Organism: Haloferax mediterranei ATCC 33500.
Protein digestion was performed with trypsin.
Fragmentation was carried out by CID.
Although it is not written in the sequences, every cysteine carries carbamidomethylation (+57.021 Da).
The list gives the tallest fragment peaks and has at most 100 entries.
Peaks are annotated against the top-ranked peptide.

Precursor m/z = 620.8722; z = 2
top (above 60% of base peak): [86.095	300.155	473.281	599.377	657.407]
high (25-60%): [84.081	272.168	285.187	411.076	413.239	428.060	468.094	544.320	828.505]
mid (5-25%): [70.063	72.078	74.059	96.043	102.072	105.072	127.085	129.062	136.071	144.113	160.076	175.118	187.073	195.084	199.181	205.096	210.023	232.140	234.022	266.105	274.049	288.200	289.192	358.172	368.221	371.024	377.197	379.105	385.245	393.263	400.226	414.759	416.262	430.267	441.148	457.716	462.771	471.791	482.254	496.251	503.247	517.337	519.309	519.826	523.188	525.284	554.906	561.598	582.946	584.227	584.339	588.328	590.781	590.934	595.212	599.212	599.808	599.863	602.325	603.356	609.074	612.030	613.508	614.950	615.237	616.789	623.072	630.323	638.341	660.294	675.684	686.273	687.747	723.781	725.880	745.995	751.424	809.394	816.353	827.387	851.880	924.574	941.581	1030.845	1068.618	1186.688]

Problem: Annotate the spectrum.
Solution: 175.12 -> y1 +R, 288.20 -> y2 +L, 416.26 -> y3 +Q, 473.28 -> y4 +G, 544.32 -> y5 +A, 657.41 -> y6 +L, 828.51 -> y7 +K(+43.01), 414.76 -> y7++, 941.58 -> y8 +I, 187.07 -> b2 +GE, 300.16 -> b3 +L, 413.24 -> b4 +I, 584.34 -> b5 +K(+43.01), 924.57 -> y8-NH3, 751.42 -> b7-NH3, 385.25 -> a4, 86.10 -> Imm-L/I

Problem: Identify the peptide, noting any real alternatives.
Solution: GELIK(+43.01)LAGQLR
Confidence: 0.90

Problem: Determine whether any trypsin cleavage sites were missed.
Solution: None.

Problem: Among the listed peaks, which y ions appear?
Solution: y1, y2, y3, y4, y5, y6, y7 and y8.

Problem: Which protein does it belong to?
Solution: Coiled-coil protein (HFX_0854, I3R2W5), residues 35 to 45.

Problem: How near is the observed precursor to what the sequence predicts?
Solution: The error is -0.1 ppm, given a calculated m/z of 620.8722.